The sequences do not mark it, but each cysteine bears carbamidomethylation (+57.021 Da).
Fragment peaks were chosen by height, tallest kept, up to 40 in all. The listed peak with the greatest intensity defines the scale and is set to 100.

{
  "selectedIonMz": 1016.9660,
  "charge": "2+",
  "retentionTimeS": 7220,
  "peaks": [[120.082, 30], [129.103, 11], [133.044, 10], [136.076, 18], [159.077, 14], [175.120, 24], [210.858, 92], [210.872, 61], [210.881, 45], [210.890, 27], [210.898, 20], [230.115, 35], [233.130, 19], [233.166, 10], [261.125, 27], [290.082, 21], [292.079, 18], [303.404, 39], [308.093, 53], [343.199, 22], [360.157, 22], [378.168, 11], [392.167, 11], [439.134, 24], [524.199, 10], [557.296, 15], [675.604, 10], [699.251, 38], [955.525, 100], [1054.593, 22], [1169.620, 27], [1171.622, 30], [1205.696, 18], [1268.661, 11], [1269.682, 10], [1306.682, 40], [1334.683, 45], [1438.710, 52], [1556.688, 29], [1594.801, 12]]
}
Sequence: ETFVPLRDVNYPYMCE
Match probability: 90%
PTMs: only the fixed ones | Mass error: +5.1 ppm | Share of listed intensity explained: 35% | Backbone bonds with an ion: 6 of 15 | From protein: Multifunctional fusion protein (P5CDh1, Q8T3P0) | Neutral mass: 2031.917 Da
Peak assignments: immonium F at 120.082, immonium C(cam) at 133.044, immonium Y at 136.076, y2-H2O at 290.082, y2 at 308.093, b3-H2O at 360.157, b3 at 378.168, internal PYM at 392.167, y3 at 439.134, y5 at 699.251, b10 at 1171.622, a11 at 1306.682, b11 at 1334.683, y12 at 1556.688, b13 at 1594.801

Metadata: The sample originates from Drosophila melanogaster. Protease: trypsin. The method of fragmentation was HCD.